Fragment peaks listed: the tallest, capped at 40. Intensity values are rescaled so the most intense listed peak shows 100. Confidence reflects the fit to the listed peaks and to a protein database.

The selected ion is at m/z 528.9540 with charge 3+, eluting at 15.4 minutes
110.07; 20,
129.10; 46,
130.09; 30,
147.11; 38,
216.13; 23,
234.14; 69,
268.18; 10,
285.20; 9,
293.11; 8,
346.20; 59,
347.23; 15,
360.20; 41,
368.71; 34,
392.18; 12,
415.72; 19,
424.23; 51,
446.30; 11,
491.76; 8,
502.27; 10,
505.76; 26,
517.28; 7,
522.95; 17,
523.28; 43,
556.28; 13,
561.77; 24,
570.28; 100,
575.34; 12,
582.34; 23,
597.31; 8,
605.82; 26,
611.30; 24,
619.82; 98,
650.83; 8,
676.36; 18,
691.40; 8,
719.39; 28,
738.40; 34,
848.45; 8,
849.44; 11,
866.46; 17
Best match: KRPAEHQYEVISK, confident
PTMs: none | Formula: C70H113N21O21 | Theoretical neutral mass: 1583.8420 Da | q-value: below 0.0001 | From protein: Protein-export protein SecB (secB, A1B5S4) | Location: 68-80 | Protein's organism: Paracoccus denitrificans
Explained peaks: {"b9 2+": 570.28, "b10 2+": 619.82, "y2": 234.14, "b7 2+": 424.23, "y1-H2O": 129.10, "precursor-NH3 3+": 523.28, "b6 2+": 360.20, "y1": 147.11, "y6": 738.40, "y1-NH3": 130.09, "b6": 719.39, "b8 2+": 505.76, "b10-NH3 2+": 611.30, "b9-NH3 2+": 561.77, "b5": 582.34, "y2-H2O": 216.13, "immonium H": 110.07, "b7-NH3 2+": 415.72, "b11 2+": 676.36, "precursor-H2O 3+": 522.95, "y7": 866.46, "y3": 347.23, "y5": 575.34, "int(YEV)": 392.18, "y7-NH3": 849.44, "y4": 446.30, "b2-NH3": 268.18, "y8 2+": 502.27, "b2": 285.20, "int(YE)": 293.11, "y11 2+": 650.83, "a6": 691.40, "y7-H2O": 848.45}

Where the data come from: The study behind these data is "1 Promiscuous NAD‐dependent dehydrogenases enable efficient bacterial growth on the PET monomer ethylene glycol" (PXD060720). Organism(s): Paracoccus denitrificans SD1. Sample conditions: material: cells. Protease used: trypsin. Acquisition details: instrument Orbitrap Exploris 480, fragmentation HCD.